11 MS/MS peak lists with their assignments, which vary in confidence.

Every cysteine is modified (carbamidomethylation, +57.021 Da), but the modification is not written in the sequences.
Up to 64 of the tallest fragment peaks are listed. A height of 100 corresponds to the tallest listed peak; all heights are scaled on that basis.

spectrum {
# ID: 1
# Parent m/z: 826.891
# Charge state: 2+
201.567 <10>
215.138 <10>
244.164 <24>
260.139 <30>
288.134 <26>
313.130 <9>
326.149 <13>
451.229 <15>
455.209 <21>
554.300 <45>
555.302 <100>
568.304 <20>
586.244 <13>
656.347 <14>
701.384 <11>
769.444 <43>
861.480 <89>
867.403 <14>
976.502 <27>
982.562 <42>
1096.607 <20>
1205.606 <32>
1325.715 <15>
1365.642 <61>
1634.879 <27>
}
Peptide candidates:
1) TWCTQDPTLVFER (highly likely)
PTMs: only the fixed ones
Fragment annotation:
y3+: 451.229
y7+: 861.480
y8+: 976.502
y10+: 1205.606
y11+: 1365.642
b2+: 288.134
a2+: 260.139

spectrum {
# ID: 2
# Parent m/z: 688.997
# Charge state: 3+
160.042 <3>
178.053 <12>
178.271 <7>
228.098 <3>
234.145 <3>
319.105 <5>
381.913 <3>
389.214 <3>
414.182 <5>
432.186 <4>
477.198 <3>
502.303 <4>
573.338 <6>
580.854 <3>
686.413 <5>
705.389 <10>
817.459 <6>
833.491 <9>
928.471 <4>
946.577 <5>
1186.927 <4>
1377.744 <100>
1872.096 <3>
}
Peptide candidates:
1) GPM(ox)SMKEVDEQMLAIQNK (about even)
2) GPMSM(ox)KEVDEQMLAIQNK (about even)
Fragment annotation (best match):
y3+: 389.214
y4+: 502.303
y5+: 573.338
y6+: 686.413
y7+: 817.459

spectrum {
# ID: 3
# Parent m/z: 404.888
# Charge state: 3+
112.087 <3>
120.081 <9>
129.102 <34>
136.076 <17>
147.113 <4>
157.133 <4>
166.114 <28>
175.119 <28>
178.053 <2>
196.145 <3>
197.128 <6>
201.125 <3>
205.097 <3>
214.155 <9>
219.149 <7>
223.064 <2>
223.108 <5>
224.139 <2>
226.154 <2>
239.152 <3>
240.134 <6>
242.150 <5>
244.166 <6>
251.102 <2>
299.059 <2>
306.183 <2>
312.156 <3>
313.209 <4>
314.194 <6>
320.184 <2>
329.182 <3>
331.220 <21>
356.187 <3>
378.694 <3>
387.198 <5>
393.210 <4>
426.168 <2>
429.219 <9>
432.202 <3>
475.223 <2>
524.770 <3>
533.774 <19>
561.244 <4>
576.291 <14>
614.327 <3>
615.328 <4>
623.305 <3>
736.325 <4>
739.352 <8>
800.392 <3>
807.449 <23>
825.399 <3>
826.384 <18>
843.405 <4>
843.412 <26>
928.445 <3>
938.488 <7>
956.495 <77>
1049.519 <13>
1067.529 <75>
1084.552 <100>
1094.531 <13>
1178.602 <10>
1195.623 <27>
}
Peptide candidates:
1) KQLSYFDRR (almost certain)
PTMs: none
Fragment annotation:
y1+: 175.119
y2+: 331.220
y2++: 166.114
y5++: 378.694
y6+: 843.412
y7+: 956.495
y8+: 1084.552
y2-H2O+: 313.209
y2-NH3+: 314.194
y3-NH3+: 429.219
y4-NH3+: 576.291
y5-NH3+: 739.352
y6-H2O+: 825.399
y6-NH3+: 826.384
y7-H2O+: 938.488
y8-NH3+: 1067.529
y8-H2O++: 533.774
b2-H2O+: 239.152
b2-NH3+: 240.134
b2-H2O++: 120.081
int(LS): 201.125
int(QL-CO): 214.155
int(SY-CO): 223.108
int(QL): 242.150
int(SY): 251.102
int(QLS): 329.182
int(YFD): 426.168
R-NH3 immonium: 112.087
Y immonium: 136.076

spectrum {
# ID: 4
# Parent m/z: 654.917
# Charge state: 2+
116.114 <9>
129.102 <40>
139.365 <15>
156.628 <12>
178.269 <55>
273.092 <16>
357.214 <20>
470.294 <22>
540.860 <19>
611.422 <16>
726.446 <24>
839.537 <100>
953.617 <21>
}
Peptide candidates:
1) LDKIIDLIIPR (almost certain)
PTMs: none
Fragment annotation:
y5+: 611.422
y6+: 726.446
y7+: 839.537
y9++: 540.860
b3+: 357.214
b4+: 470.294

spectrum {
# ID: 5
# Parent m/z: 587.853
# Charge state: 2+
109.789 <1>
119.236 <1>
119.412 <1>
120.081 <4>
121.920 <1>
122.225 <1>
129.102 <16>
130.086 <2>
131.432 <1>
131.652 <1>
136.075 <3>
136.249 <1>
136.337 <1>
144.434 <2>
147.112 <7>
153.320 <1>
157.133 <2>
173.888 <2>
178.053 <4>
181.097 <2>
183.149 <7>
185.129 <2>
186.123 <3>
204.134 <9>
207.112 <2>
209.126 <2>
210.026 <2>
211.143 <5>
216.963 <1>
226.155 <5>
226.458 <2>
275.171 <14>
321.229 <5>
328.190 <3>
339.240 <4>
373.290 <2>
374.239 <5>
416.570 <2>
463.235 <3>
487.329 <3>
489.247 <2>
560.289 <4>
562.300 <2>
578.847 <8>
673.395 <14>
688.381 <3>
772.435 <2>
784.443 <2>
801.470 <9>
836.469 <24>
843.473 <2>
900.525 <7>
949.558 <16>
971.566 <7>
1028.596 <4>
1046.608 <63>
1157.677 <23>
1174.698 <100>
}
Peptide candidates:
1) KPIYWIVAGK (almost certain)
PTMs: none
Fragment annotation:
y1+: 147.112
y2+: 204.134
y3+: 275.171
y4+: 374.239
y5+: 487.329
y6+: 673.395
y7+: 836.469
y8+: 949.558
y9+: 1046.608
b2+: 226.155
b3+: 339.240
b5+: 688.381
b6+: 801.470
b7+: 900.525
b8+: 971.566
b9+: 1028.596
y1-H2O+: 129.102
y1-NH3+: 130.086
y2-H2O+: 186.123
b2-NH3+: 209.126
b3-H2O+: 321.229
b6-NH3+: 784.443
prec-H2O++: 578.847
prec+: 1174.698
int(PI-CO): 183.149
int(PI): 211.143
int(IYW): 463.235
int(PIYW): 560.289
int(YWIV): 562.300
int(PIYWIV): 772.435
Y immonium: 136.075

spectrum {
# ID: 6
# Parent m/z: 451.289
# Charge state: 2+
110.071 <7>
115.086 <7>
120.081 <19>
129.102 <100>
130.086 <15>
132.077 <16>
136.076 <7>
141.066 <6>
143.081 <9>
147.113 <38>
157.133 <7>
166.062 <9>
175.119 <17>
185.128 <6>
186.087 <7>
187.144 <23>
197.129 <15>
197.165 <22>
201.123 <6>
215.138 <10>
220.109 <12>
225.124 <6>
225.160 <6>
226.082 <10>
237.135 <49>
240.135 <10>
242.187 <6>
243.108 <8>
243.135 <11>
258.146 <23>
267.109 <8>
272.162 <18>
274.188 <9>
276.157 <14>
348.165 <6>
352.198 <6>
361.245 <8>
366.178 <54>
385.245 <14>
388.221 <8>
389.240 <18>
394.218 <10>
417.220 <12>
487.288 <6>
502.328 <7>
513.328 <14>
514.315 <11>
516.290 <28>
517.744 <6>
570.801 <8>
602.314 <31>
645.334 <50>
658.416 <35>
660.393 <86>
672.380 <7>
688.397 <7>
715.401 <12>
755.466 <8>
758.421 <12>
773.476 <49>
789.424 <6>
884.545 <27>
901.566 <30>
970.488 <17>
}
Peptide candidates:
1) KISAIIEK (almost certain)
PTMs: none
Fragment annotation:
y1+: 147.113
y2+: 276.157
y3+: 389.240
y4+: 502.328
y6+: 660.393
y7+: 773.476
b2+: 242.187
b7+: 755.466
y1-H2O+: 129.102
y1-NH3+: 130.086
y2-H2O+: 258.146
b2-NH3+: 225.160
int(ISA): 272.162
int(ISAI): 385.245

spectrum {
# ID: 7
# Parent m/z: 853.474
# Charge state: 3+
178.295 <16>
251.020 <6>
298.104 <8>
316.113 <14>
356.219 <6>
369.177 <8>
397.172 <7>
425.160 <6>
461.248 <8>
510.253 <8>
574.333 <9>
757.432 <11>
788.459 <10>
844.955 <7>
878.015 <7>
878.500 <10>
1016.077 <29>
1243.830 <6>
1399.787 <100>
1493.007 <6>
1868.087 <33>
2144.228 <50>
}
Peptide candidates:
1) EDAVLYLLEIPKGETVTILAQSR (highly likely)
PTMs: none
Fragment annotation:
y4+: 461.248
y5+: 574.333
y7+: 788.459
y13+: 1399.787
y16++: 878.015
y17+: 1868.087
y18++: 1016.077
y19+: 2144.228
b3+: 316.113
b3-H2O+: 298.104
b4-H2O+: 397.172
b5-H2O+: 510.253
int(LLE): 356.219

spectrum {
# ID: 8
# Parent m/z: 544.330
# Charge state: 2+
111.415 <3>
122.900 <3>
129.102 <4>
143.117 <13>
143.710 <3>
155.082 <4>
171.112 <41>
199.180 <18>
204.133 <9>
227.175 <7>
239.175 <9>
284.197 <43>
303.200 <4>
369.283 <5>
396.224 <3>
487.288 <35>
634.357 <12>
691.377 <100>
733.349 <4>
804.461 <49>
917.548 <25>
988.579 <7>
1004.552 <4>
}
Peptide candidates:
1) VALIGFPSVGK (almost certain)
PTMs: none
Fragment annotation:
y2+: 204.133
y3+: 303.200
y5+: 487.288
y6+: 634.357
y7+: 691.377
y8+: 804.461
y9+: 917.548
y10+: 988.579
b2+: 171.112
b3+: 284.197
y1-H2O+: 129.102
a2+: 143.117
int(LI-CO): 199.180
int(LI): 227.175

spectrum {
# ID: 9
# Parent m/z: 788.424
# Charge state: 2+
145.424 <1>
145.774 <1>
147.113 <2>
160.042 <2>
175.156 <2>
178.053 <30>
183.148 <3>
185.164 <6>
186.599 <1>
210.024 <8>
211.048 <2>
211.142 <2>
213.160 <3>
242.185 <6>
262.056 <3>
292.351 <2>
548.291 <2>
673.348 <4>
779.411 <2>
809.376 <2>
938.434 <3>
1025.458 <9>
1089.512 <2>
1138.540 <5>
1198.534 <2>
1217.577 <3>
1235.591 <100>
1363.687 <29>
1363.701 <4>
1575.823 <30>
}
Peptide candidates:
1) VLKPLSETCSSNIK (almost certain)
PTMs: only the fixed ones
Fragment annotation:
y1+: 147.113
y7+: 809.376
y9+: 1025.458
y10+: 1138.540
y11+: 1235.591
y12+: 1363.687
b2+: 213.160
y2-H2O+: 242.185
y11-H2O+: 1217.577
y12-H2O++: 673.348
a2+: 185.164
prec-H2O++: 779.411
int(PL-CO): 183.148
int(PL): 211.142

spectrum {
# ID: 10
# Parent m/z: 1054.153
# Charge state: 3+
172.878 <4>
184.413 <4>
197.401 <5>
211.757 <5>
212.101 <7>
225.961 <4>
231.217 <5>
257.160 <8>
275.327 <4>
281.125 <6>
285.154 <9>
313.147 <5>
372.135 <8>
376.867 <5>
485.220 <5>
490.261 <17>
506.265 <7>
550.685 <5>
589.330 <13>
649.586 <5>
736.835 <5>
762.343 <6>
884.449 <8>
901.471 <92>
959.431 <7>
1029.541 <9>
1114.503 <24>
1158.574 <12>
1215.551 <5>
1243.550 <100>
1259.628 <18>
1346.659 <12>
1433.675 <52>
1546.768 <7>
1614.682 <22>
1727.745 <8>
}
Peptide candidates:
1) GAGVLDGRGDSEEPNCISSTEQPSQVNTQK (highly likely)
PTMs: only the fixed ones
Fragment annotation:
y4+: 490.261
y5+: 589.330
y8+: 901.471
y9+: 1029.541
y10+: 1158.574
y11+: 1259.628
y12+: 1346.659
y13+: 1433.675
y14+: 1546.768
b4+: 285.154
b12+: 1114.503
b13+: 1243.550
b16+: 1614.682
b17+: 1727.745
y2-H2O+: 257.160
y8-NH3+: 884.449
y9-H2O++: 506.265
a13+: 1215.551
int(PN): 212.101
int(PNC): 372.135
int(PNCI): 485.220

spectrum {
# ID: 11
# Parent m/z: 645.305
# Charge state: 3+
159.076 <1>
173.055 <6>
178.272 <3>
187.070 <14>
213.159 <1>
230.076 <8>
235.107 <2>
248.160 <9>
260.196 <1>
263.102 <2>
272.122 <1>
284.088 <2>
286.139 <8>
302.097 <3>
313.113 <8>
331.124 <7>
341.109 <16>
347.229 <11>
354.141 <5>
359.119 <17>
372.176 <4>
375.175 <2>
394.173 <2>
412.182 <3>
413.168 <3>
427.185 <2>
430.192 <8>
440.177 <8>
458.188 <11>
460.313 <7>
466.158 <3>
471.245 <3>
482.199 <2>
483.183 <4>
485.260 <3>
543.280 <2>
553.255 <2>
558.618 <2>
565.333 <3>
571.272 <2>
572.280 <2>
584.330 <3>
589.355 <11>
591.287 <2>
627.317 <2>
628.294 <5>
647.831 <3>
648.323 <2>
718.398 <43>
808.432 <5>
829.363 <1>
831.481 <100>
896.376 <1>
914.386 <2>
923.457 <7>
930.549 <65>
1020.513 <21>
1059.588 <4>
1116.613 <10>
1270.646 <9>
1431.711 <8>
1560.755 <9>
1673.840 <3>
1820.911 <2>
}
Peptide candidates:
1) LPHCASM(ox)TPDGWSFALK (highly likely)
PTMs: oxidation on M7
Fragment annotation:
y2+: 260.196
y5+: 565.333
y7+: 808.432
y8+: 923.457
y9+: 1020.513
b8+: 914.386
b8-H2O+: 896.376

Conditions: The sample originates from Mus musculus. The enzyme used for digestion was trypsin. Instrument of acquisition: Orbitrap Fusion Lumos. The peak lists were processed by MaxQuant, which moves fragments of known charge to their 1+ m/z.